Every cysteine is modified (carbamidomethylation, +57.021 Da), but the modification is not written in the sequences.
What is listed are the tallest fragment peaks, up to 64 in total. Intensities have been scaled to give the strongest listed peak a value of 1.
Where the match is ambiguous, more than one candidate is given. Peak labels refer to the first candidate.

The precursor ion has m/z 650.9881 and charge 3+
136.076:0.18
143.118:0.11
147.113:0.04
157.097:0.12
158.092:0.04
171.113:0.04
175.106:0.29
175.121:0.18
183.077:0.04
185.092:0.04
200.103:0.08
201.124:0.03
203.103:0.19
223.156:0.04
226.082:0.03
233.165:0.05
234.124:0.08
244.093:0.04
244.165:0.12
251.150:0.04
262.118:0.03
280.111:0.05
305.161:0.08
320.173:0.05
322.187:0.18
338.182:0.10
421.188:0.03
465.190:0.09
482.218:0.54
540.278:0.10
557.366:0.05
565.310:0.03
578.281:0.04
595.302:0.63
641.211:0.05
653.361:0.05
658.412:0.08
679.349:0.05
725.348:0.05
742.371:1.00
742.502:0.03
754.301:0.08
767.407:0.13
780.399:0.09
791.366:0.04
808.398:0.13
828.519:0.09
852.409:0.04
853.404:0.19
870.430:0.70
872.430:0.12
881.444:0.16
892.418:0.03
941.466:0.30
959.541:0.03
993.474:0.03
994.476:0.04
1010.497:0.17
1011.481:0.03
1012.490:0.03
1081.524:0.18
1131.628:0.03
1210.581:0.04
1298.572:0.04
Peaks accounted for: 158.092 is y1-NH3 | 175.106 is a2 | 175.121 is y1 | 185.092 is b2-H2O | 200.103 is internal AQ | 201.124 is internal SL | 203.103 is b2 | 223.156 is internal LH-CO | 226.082 is internal NE-H2O | 244.093 is internal NE | 251.150 is internal LH | 305.161 is y2-NH3 | 320.173 is internal SLH-H2O | 322.187 is y2 | 338.182 is internal SLH | 421.188 is internal FLC | 465.190 is y3-NH3 | 482.218 is y3 | 540.278 is b5 | 578.281 is y4-NH3 | 595.302 is y4 | 653.361 is b6 | 725.348 is y5-NH3 | 742.371 is y5 | 767.407 is b7 | 853.404 is y6-NH3 | 870.430 is y6 | 881.444 is b8 | 941.466 is y7 | 1010.497 is b9 | 1081.524 is b10
Candidate: TTSLHLNNEAQFLCFR, 0.99
Modifications: only the fixed ones
Backbone bonds with an ion: 12 of 15
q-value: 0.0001
Precursor neutral mass: 1949.942 Da

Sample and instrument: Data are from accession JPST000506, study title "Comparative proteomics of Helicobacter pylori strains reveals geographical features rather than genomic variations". Conditions of this sample: organism: Helicobacter pylori. Digestion enzyme: trypsin.